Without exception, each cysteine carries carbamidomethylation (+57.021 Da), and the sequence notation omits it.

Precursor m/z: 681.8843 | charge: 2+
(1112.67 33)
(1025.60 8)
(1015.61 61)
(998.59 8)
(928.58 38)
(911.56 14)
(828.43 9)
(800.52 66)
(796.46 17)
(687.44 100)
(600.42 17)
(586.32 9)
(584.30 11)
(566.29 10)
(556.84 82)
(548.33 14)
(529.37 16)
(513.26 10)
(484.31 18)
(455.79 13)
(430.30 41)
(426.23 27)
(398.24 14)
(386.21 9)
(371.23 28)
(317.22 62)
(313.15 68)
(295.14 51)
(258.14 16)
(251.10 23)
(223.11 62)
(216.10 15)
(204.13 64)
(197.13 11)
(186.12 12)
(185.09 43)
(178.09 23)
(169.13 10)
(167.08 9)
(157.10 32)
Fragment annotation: y2 at 204.13 | y3 at 317.22 | y4 at 430.30 | y5 at 529.37 | y7 at 687.44 | y8 at 800.52 | y9 at 928.58 | y10 at 1015.61 | y11 at 1112.67 | y11^2 at 556.84 | b2 at 251.10 | y2-H2O at 186.12 | y9-NH3 at 911.56 | y9-H2O^2 at 455.79 | y10-NH3 at 998.59 | y11-NH3^2 at 548.33 | a2 at 223.11 | internal SP-CO at 157.10 | internal SP-H2O at 167.08 | internal SP at 185.09 | internal SQ at 216.10 | internal SAV at 258.14 | internal PSQ-H2O at 295.14 | internal PSQ at 313.15 | internal ISAV at 371.23 | internal PSQI at 426.23 | internal PSQIS at 513.26 | internal PSQISA at 584.30
Possible identities: {"YSPSQISAVILGK": "confident"}
Theoretical neutral mass: 1361.7555 Da
Error: -1.0 ppm
Intensity explained: 87%
Bonds covered: 9 of 12
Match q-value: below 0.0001
Precursor neutral mass: 1361.754 Da
Residues the ladder does not order: Y1-S2, S7-A8, G12-K13

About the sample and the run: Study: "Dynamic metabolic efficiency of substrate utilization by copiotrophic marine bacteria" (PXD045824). Species in the dataset: Alteromonas macleodii and Ruegeria pomeroyi DSS-3. Experimental condition: strain: DSS-3; material: cells; medium: acetate. Proteolysis: trypsin. The peptides were measured on Orbitrap Fusion.